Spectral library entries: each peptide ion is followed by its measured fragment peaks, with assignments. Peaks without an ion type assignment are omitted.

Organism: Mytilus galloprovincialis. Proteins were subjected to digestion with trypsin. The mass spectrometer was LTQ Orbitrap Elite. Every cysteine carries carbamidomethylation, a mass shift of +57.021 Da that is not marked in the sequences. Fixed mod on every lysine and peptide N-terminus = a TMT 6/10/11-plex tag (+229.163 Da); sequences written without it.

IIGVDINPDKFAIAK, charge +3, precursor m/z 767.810
230.170[100] cleaved tag; 315.259[27] a1; 343.254[46] b1
376.275[12] y1; 385.207[11] int. IGVD; 447.312[17] y2
456.336[17] b2; 513.359[19] b3; 560.393[11] y3
584.430[10] a4; 612.429[17] b4; 631.432[21] y4
727.453[63] b5; 778.500[18] y5; 840.539[9] b6
901.533[10] int. PDKFAI; 954.579[17] b7; 1166.651[20] b9
Estimated confidence: 99%

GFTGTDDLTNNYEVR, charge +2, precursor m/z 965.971
175.119[45] y1; 230.170[82] cleaved tag; 274.187[70] y2
287.192[39] b1; 406.264[30] a2; 923.430[100] b7
1008.505[82] y8; 1123.532[82] y9; 1137.562[45] b9
1396.636[41] y12; 1497.670[58] y13
Estimated confidence: 99%

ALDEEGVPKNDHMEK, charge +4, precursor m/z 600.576
102.054[10] imm(E); 110.071[34] imm(H); 230.170[32] cleaved tag
301.206[7] b1; 376.276[18] y1; 414.290[6] b2
505.318[42] y2; 529.318[38] b3; 630.362[6] a4
636.359[43] y3; 658.361[52] b4; 684.388[26] int. PKND
773.414[15] y4; 787.404[28] b5; 844.424[100] b6
888.443[6] y5; 915.499[13] a7; 943.490[12] b7
1002.476[8] y6
Estimated confidence: 99%

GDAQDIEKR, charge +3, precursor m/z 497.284
101.071[13] imm(Q); 175.119[46] y1; 230.170[84] cleaved tag
402.217[44] b2; 473.256[20] b3; 601.311[13] b4
644.397[22] y3-NH3; 716.341[100] b5; 958.468[18] b7
Estimated confidence: 99%